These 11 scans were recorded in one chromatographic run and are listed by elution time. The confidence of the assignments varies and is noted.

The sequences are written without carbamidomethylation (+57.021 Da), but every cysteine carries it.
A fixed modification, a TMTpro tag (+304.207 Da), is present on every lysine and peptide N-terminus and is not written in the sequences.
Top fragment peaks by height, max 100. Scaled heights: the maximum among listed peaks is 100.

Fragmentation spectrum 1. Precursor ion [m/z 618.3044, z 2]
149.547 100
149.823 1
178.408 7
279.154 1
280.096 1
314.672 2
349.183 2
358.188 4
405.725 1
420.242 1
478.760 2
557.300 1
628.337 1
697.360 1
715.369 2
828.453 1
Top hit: DHASIQM[Oxidation]N [good, 90%]
Calculated monoisotopic mass: 1234.5937 Da | Backbone bonds with an ion: 6 of 7 | Protein's organism: Homo sapiens
Ion assignments: y2 280.096, b1 420.242, b2 557.300, b3 628.337, b4 715.369, b4^2 358.188, b5 828.453, b6^2 478.760, b4-18 697.360, b4-18^2 349.183, b5-18^2 405.725

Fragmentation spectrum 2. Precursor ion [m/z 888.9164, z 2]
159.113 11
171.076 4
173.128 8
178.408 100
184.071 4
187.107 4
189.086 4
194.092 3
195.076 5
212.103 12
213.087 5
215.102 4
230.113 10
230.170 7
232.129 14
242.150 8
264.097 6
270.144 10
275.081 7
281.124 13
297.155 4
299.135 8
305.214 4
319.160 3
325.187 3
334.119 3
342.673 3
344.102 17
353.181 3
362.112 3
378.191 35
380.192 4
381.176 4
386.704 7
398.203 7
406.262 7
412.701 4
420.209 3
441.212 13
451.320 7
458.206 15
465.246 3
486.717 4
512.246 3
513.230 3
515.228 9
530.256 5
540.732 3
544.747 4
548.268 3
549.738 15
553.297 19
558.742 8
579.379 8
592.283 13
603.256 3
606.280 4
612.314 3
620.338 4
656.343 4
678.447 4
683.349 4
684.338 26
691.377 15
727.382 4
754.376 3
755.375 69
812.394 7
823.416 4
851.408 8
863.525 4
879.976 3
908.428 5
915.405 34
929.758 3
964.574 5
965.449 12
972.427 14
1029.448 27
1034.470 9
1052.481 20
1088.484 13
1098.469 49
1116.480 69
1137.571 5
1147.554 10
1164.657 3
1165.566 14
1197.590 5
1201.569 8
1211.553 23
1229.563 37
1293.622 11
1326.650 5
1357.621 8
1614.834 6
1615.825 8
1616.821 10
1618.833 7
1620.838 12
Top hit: TM[Oxidation]MACGGSIQTSVN [good, 95%]
Calculated monoisotopic mass: 1775.8177 Da | Backbone bonds with an ion: 12 of 13 | Protein's organism: Homo sapiens
Ion assignments: y2 232.129, y3 319.160, y4 420.209, y5 548.268, b1 406.262, b2 553.297, b3 684.338, b4 755.375, b5 915.405, b6 972.427, b7 1029.448, b8 1116.480, b9 1229.563, b10 1357.621, y2-17 215.102, y5-18 530.256, b3-64 620.338, b4-64 691.377, b5-64 851.408, b6-64 908.428, b7-64 965.449, b8-64 1052.481, b8-18 1098.469, b9-64 1165.566, b9-18 1211.553, b10-64 1293.622, a3 656.343, a4 727.382, a8 1088.484, a9 1201.569, internal-CGG 275.081, internal-CGGS 362.112, whole tag 305.214

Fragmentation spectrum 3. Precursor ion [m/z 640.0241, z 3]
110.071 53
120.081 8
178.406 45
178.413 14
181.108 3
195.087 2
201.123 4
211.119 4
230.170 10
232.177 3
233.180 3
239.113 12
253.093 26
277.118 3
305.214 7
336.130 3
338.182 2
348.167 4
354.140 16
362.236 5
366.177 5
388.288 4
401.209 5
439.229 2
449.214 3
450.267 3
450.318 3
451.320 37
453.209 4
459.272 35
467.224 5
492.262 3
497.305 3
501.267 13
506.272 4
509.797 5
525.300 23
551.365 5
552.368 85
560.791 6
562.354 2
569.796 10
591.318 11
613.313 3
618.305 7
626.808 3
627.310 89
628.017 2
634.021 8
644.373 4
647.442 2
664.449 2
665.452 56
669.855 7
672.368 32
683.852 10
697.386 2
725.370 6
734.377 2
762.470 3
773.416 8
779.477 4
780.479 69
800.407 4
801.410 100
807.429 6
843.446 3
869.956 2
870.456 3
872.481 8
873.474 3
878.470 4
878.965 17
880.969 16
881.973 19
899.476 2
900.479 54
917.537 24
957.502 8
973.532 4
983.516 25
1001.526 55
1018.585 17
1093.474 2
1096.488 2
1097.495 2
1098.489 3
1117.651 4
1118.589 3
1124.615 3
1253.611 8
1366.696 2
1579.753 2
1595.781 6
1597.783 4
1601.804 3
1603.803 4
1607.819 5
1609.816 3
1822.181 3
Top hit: GYFEVTHDITK [firm, 99%]
Calculated monoisotopic mass: 1917.0493 Da | Backbone bonds with an ion: 10 of 10 | Protein's organism: Homo sapiens
Ion assignments: y1 451.320, y2 552.368, y3 665.452, y4 780.479, y5 917.537, y5^2 459.272, y6 1018.585, y6^2 509.797, y7 1117.651, y9^2 697.386, b1 362.236, b2 525.300, b3 672.368, b4 801.410, b5 900.479, b6 1001.526, b7^2 569.796, b8 1253.611, b8^2 627.310, b9 1366.696, b9^2 683.852, b10^2 734.377, y3-18 647.442, y4-18 762.470, y5-18^2 450.267, b6-18 983.516, b7-18^2 560.791, b8-18^2 618.305, b10-18^2 725.370, a2 497.305, a3 644.373, a4 773.416, a5 872.481, a6 973.532, precursor-18^3 634.021, internal-VT 201.123, internal-TH-28 211.119, internal-TH 239.113, internal-HD 253.093, internal-FE 277.118, internal-THD-18 336.130, internal-VTH 338.182, internal-THD 354.140, internal-HDI 366.177, internal-VTHD 453.209, internal-EVTH 467.224, H immonium 110.071, F immonium 120.081, whole tag 305.214

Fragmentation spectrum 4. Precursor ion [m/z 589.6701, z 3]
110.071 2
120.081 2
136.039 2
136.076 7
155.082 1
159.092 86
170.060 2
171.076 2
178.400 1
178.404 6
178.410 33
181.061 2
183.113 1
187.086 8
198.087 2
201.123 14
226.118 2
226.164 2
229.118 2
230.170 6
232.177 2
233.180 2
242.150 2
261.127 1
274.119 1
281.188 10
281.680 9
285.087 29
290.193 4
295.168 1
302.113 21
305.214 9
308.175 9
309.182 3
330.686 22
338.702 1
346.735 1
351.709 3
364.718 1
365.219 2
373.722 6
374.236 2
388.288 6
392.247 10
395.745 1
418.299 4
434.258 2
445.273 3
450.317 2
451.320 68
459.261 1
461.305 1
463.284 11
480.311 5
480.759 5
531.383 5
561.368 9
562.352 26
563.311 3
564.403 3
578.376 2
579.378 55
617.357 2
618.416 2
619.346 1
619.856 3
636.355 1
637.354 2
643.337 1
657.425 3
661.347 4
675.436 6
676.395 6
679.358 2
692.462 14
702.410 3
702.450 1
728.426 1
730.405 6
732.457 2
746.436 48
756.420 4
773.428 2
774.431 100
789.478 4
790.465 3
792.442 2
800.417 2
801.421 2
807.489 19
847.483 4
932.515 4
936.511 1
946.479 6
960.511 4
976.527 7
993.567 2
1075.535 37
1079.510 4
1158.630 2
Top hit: SAD[Dehydrated]TLWDIQK [tentative, 45%] / SADT[Dehydrated]LWDIQK [tentative, 40%]
These differ only in where the modification sits.
Protein's organism: Homo sapiens
Ion assignments (top candidate): y1 451.320, y1^2 226.164, y2 579.378, y2^2 290.193, y3 692.462, y3^2 346.735, y4 807.489, y5 993.567, b1 392.247, b2 463.284, b4 661.347, b5 774.431, b6 960.511, b7 1075.535, y2-18 561.368, y2-17 562.352, y2-17^2 281.680, y3-17 675.436, y4-18 789.478, y4-17 790.465, b2-18 445.273, b4-18 643.337, b5-18 756.420, a5 746.436, a6 932.515, internal-DI-28 201.123, internal-DI 229.118, internal-IQ 242.150, internal-WD-28 274.119, internal-WD 302.113, W immonium 159.092, whole tag 305.214

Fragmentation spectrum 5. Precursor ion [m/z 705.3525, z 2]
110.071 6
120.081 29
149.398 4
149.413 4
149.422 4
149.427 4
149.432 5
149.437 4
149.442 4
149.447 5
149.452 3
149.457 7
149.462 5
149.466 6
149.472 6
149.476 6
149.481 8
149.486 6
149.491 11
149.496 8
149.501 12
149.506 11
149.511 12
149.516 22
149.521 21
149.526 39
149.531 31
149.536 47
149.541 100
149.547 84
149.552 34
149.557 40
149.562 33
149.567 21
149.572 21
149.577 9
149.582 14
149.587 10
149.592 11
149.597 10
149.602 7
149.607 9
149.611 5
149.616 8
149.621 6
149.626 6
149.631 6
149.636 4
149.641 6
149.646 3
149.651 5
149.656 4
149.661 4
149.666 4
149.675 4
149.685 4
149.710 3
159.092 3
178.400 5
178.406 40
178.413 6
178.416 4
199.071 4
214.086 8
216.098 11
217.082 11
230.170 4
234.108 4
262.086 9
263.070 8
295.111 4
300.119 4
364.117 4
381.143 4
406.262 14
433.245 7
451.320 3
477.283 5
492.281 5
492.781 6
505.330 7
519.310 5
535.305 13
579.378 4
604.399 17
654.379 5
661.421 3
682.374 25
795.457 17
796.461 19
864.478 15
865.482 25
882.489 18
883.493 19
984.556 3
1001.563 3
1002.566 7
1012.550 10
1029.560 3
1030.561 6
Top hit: TEFLSFM[Oxidation]NT [good, 85%]
Calculated monoisotopic mass: 1408.6869 Da | Backbone bonds with an ion: 7 of 8 | Protein's organism: Homo sapiens
Ion assignments: y2 234.108, y3 381.143, b1 406.262, b2 535.305, b3 682.374, b4 795.457, b5 882.489, b6 1029.560, y2-18 216.098, y2-17 217.082, y3-17 364.117, b5-18 864.478, a3 654.379, a6 1001.563, F immonium 120.081, b5+i 883.493

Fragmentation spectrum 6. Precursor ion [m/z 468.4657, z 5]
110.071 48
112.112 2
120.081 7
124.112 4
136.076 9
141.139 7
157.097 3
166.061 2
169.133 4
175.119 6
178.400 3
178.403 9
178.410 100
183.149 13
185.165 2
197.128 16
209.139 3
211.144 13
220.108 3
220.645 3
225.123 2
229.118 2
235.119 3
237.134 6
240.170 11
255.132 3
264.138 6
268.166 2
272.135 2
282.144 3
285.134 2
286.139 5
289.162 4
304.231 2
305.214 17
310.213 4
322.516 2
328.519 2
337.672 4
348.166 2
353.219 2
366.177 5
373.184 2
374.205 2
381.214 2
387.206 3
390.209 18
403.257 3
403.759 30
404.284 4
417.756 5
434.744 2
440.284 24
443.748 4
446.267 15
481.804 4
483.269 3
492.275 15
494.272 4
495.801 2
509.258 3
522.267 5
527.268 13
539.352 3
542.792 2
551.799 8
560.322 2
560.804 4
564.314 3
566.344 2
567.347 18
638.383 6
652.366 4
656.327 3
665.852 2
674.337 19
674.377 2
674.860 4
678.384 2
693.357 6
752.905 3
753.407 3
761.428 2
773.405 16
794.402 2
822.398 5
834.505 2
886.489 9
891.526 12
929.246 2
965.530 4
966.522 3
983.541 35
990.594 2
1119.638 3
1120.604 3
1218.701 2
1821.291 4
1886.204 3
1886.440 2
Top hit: YVAT[Dehydrated]LGVEVHPLVFHTNR [good, 90%]
Calculated monoisotopic mass: 2337.2918 Da | Backbone bonds with an ion: 15 of 17 | Protein's organism: Homo sapiens
Ion assignments: y1 175.119, y2 289.162, y3 390.209, y4 527.268, y4^2 264.138, y5 674.337, y5^2 337.672, y6 773.405, y6^2 387.206, y7 886.489, y7^2 443.748, y8 983.541, y8^2 492.275, y8^3 328.519, y9 1120.604, y9^2 560.804, y9^3 374.205, y11^2 674.860, y12^3 483.269, y13^2 752.905, b2 567.347, b3 638.383, b5 834.505, b6 891.526, b7 990.594, b8 1119.638, b9 1218.701, b10^2 678.384, y2-17 272.135, y3-17 373.184, y4-18 509.258, y4-18^2 255.132, y5-18 656.327, y7-18^2 434.744, y8-18 965.530, y8-17 966.522, y9-18^2 551.799, y11-18^2 665.852, a1 440.284, a2 539.352, internal-GV 157.097, internal-T[Dehydrated]L-28 169.133, internal-PL-28 183.149, internal-T[Dehydrated]L 197.128, internal-VH-28 209.139, internal-PL 211.144, internal-VE 229.118, internal-HP 235.119, internal-VH 237.134, internal-AT[Dehydrated]L 268.166, internal-FH 285.134, internal-GVE 286.139, internal-PLV 310.213, internal-EVH-18 348.166, internal-T[Dehydrated]LGV 353.219, internal-EVH 366.177, H immonium 110.071, F immonium 120.081, Y immonium 136.076, whole tag 305.214, y13^2+i 753.407

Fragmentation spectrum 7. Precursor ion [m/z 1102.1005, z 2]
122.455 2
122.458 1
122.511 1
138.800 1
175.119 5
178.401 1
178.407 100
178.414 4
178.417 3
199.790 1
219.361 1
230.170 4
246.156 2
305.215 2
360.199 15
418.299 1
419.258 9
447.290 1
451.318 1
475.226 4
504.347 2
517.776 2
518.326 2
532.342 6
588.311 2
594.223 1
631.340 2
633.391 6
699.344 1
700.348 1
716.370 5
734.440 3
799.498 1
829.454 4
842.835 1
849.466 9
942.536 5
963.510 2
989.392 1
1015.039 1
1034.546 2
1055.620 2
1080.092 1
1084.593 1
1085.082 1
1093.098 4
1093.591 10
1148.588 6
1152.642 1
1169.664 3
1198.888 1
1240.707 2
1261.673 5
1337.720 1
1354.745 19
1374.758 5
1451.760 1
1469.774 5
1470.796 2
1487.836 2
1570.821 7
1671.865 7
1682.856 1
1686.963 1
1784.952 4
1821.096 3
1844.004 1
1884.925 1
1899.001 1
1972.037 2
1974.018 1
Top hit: NLTTDNANILLQIDNAR [firm, 99%]
Calculated monoisotopic mass: 2202.1929 Da | Backbone bonds with an ion: 16 of 16 | Protein's organism: Homo sapiens
Ion assignments: y1 175.119, y2 246.156, y3 360.199, y4 475.226, y5 588.311, y6 716.370, y7 829.454, y8 942.536, y9 1055.620, y10 1169.664, y11 1240.707, y12 1354.745, y13 1469.774, y14 1570.821, y15 1671.865, y16 1784.952, b1 419.258, b2 532.342, b3 633.391, b4 734.440, b5 849.466, b6 963.510, b7 1034.546, b8 1148.588, b9 1261.673, b10 1374.758, b11 1487.836, b14 1844.004, y6-17 699.344, y10-17 1152.642, y12-17 1337.720, y13-18 1451.760, a2 504.347, precursor-18^2 1093.098, precursor-17^2 1093.591, whole tag 305.215

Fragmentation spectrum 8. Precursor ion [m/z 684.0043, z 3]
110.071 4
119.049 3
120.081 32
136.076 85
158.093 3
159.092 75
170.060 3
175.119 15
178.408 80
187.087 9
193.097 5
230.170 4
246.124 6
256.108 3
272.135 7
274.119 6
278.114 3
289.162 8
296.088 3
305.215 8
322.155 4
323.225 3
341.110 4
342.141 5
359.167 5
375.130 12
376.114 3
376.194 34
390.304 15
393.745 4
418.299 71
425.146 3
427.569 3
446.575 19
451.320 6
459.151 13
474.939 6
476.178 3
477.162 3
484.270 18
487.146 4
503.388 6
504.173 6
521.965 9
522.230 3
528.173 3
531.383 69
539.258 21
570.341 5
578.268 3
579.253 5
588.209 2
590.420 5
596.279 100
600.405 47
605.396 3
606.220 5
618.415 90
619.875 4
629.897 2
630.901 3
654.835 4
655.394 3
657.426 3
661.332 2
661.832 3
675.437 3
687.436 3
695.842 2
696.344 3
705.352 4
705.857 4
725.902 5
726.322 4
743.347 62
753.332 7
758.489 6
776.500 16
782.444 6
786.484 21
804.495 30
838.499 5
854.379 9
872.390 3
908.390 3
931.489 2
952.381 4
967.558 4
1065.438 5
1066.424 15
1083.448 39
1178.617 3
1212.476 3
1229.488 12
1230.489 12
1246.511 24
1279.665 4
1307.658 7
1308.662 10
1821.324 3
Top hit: LISWYD[Dehydrated]NEFGYSNR [good, 85%]
Calculated monoisotopic mass: 2048.9917 Da | Backbone bonds with an ion: 12 of 13 | Protein's organism: Homo sapiens
Ion assignments: y1 175.119, y2 289.162, y3 376.194, y4 539.258, y5 596.279, y6 743.347, y7 872.390, y9 1083.448, y10 1246.511, b1 418.299, b2 531.383, b3 618.415, b4 804.495, b5 967.558, b7 1178.617, b8 1307.658, y1-17 158.093, y2-17 272.135, y3-17 359.167, y4-17 522.230, y5-18 578.268, y5-17 579.253, y6-17 726.322, y7-18 854.379, y9-18 1065.438, y9-17 1066.424, y10-17 1229.488, b3-18 600.405, b4-18 786.484, a1 390.304, a2 503.388, a3 590.420, a4 776.500, a8 1279.665, internal-SW-28 246.124, internal-SW-18 256.108, internal-SW 274.119, internal-D[Dehydrated]NE 341.110, internal-YD[Dehydrated]N 375.130, internal-YD[Dehydrated]NE 504.173, F immonium 120.081, Y immonium 136.076, W immonium 159.092, whole tag 305.215, y10-17+i 1230.489, b8+i 1308.662

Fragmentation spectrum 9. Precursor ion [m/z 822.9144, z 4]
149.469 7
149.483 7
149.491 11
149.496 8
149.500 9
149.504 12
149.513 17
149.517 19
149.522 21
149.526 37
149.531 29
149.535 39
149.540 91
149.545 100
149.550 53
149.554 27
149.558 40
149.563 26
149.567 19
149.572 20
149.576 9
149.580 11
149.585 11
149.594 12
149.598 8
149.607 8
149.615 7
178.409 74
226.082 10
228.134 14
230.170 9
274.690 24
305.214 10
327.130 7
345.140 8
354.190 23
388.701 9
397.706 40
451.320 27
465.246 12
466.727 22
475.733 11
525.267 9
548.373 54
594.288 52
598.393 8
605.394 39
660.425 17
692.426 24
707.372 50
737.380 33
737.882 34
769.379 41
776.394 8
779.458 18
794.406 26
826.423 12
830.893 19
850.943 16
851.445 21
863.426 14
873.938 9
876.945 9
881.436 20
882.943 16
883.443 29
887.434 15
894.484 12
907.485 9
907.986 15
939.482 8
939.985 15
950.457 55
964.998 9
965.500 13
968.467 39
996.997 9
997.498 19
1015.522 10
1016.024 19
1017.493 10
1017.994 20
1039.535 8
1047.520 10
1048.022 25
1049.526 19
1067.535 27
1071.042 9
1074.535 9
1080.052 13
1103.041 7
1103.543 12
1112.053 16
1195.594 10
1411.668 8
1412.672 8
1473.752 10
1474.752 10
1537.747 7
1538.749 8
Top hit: CELSSSVQTDINLPYLTM[Oxidation]DSSGPK plus a sodium ion in place of a proton (+21.982 Da), site not determined [good, 85%]
Protein's organism: Homo sapiens
Ion assignments: y1 451.320, y2 548.373, y2^2 274.690, y3 605.394, y4 692.426, y5 779.458, y11 1537.747, y11^2 769.379, y13^2 882.943, y14^2 939.482, y15^2 996.997, y16^2 1047.520, b1 465.246, b2 594.288, b3 707.372, b4 794.406, b5 881.436, b6 968.467, b7 1067.535, b8 1195.594, b10 1411.668, y11-64 1473.752, y11-64^2 737.380, y13-64^2 850.943, y13-18^2 873.938, y14-64^2 907.485, y15-64^2 964.998, y16-64^2 1015.522, y17-17^2 1103.041, b4-18 776.394, b5-18 863.426, b6-18 950.457, b7-18 1049.526, a7 1039.535, internal-QTD-18 327.130, internal-QTD 345.140, whole tag 305.214, y11-64^2+i 737.882, y13-64^2+i 851.445, y13^2+i 883.443, y14-64^2+i 907.986, y14^2+i 939.985, y15-64^2+i 965.500, y15^2+i 997.498, y16-64^2+i 1016.024, y17-17^2+i 1103.543, b10+i 1412.672, y11-64+i 1474.752, y11+i 1538.749

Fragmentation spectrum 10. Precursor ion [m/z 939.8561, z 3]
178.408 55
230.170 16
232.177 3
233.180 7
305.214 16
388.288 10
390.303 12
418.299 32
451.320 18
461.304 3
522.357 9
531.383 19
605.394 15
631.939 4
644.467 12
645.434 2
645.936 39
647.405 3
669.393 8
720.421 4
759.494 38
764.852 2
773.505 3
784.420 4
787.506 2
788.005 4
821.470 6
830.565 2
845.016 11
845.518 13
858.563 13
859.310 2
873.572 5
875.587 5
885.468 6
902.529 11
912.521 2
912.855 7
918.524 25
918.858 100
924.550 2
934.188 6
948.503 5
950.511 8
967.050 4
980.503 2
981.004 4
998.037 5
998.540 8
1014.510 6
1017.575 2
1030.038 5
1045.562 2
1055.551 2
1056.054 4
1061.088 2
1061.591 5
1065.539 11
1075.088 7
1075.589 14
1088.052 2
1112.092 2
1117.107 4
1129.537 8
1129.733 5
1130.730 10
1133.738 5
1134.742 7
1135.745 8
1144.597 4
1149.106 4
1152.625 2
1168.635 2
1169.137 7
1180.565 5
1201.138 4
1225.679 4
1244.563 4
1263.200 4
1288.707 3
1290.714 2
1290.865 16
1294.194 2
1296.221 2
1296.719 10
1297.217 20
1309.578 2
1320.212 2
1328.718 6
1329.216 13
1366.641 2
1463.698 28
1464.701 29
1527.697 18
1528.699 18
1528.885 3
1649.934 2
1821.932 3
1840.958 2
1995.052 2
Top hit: ILLDVKPWDDETDM[Oxidation]AK [firm, 99%]
Calculated monoisotopic mass: 2816.5452 Da | Backbone bonds with an ion: 14 of 15 | Protein's organism: Homo sapiens
Ion assignments: y1 451.320, y2 522.357, y3 669.393, y4 784.420, y5 885.468, y6 1014.510, y7 1129.537, y8 1244.563, y10 1527.697, y11^2 980.503, y12^2 1030.038, b1 418.299, b2 531.383, b3 644.467, b4 759.494, b5 858.563, b6 1290.865, b6^2 645.936, b8^2 787.506, b9^2 845.016, b10^2 902.529, b11^2 967.050, b12^2 1017.575, b13^2 1075.088, y3-64 605.394, y4-64 720.421, y5-64 821.470, y6-64 950.511, y7-64 1065.539, y8-64 1180.565, y9-64 1366.641, y10-64 1463.698, y11-64^2 948.503, y12-64^2 998.037, a1 390.303, a5 830.565, precursor-64^3 918.524, precursor-17^3 934.188, internal-DVK 647.405, whole tag 305.214, b8^2+i 788.005, b9^2+i 845.518, y11^2+i 981.004, y12-64^2+i 998.540, b13^2+i 1075.589, y10-64+i 1464.701, y10+i 1528.699

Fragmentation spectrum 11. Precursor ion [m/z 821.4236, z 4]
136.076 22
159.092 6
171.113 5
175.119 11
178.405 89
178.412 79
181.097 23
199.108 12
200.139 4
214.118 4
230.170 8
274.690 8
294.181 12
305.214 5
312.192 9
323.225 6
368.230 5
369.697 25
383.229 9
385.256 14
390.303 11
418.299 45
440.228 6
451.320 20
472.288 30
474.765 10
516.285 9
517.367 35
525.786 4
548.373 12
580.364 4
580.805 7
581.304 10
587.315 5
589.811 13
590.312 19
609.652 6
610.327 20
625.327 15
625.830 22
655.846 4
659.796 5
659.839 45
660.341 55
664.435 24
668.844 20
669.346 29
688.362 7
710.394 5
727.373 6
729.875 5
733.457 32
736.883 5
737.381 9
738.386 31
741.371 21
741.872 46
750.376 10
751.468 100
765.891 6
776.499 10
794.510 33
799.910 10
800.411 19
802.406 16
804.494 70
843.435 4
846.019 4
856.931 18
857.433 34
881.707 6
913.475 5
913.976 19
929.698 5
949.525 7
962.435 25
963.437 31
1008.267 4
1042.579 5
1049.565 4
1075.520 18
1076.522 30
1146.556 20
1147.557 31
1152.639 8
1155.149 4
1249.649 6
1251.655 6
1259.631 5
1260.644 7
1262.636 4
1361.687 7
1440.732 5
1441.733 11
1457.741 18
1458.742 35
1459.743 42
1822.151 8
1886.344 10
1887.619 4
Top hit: AD[Dehydrated]HQPLTEASYVNLPTIALCNTDSPLR [good, 85%]
Calculated monoisotopic mass: 3281.6675 Da | Backbone bonds with an ion: 21 of 26
Ion assignments: y1 175.119, y3 385.256, y4 472.288, y5 587.315, y6 688.362, y7 802.406, y8 962.435, y9 1075.520, y10 1146.556, y11 1259.631, y13 1457.741, b3 610.327, b4 738.386, b4^2 369.697, b6^2 474.765, b7 1049.565, b8^2 589.811, b9 1249.649, b9^2 625.327, b10^2 668.844, b11^2 750.376, b12^2 799.910, b13^2 856.931, b14^2 913.475, y3-17 368.230, b7-18^2 516.285, b8-18^2 580.805, b10-18^2 659.839, b11-18^2 741.371, a4 710.394, internal-PLT-18 294.181, internal-PLT 312.192, internal-PTIA 383.229, Y immonium 136.076, whole tag 305.214, b8^2+i 590.312, b9^2+i 625.830, b10-18^2+i 660.341, b10^2+i 669.346, b12^2+i 800.411, b13^2+i 857.433, y11+i 1260.644

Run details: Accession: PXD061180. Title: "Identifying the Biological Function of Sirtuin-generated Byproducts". Material from Homo sapiens was analysed. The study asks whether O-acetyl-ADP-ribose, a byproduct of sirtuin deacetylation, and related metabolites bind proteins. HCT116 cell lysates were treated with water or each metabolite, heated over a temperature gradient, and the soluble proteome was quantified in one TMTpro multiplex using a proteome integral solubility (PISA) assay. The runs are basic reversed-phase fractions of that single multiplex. Experimental condition: strain: HCT116; material: cell lysate; extract: soluble fraction after 48-58 °C heat gradient; multiplexed treatments: water control, O-acetyl-ADP-ribose, ADP-ribose, nicotinamide, NAD, AMP (1 mM each). Digestion of the proteins employed trypsin. Instrument: Orbitrap Fusion Lumos (fragmentation by HCD).